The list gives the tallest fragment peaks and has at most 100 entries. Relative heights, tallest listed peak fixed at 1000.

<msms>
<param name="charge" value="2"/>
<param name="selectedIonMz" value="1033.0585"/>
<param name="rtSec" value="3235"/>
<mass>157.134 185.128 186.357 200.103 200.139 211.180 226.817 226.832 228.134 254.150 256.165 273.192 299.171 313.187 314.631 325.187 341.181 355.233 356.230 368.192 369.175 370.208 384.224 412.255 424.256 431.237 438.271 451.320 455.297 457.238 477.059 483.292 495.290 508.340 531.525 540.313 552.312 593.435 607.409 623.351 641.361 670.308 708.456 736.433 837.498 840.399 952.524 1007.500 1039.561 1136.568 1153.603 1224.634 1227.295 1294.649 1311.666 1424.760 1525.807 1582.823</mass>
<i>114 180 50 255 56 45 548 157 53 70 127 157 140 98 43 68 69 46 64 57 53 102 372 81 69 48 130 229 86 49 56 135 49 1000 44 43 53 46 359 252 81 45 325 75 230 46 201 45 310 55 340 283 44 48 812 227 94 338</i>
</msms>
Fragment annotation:
| m/z | ion |
|---|---|
| 451.320 | y1 |
| 508.340 | y2 |
| 607.409 | y3 |
| 708.456 | y4 |
| 837.498 | y5 |
| 952.524 | y6 |
| 1039.561 | y7 |
| 1153.603 | y8 |
| 1224.634 | y9 |
| 1311.666 | y10 |
| 1424.760 | y11 |
| 1525.807 | y12 |
| 1582.823 | y13 |
| 185.128 | b2 |
| 256.165 | b3 |
| 384.224 | b4 |
| 483.292 | b5 |
| 540.313 | b6 |
| 641.361 | b7 |
| 1136.568 | y8-NH3 |
| 1294.649 | y10-NH3 |
| 623.351 | b7-H2O |
| 736.433 | b8-H2O |
| 157.134 | a2 |
| 356.230 | a4 |
| 455.297 | a5 |
| 200.103 | int AQ |
| 200.139 | int QV-CO |
| 228.134 | int QV |
| 299.171 | int AQV |
| 313.187 | int IAQ |
| 412.255 | int IAQV |
Peptide call: AIAQVGTISANSDETVGK(tmtpro), very strong, 99%
Modifications: a TMTpro tag on K18
Chemical formula: C81[13C]7H150N22[15N]2O32
Calculated mass: 2064.1024 Da
Mass error: +0.0 ppm
Matched intensity: 76%
Bonds covered: 16 of 17
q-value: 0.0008
Measured neutral mass: 2064.102 Da

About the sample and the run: Proteolytic enzyme: trypsin. The peptides were measured on Orbitrap Fusion Lumos.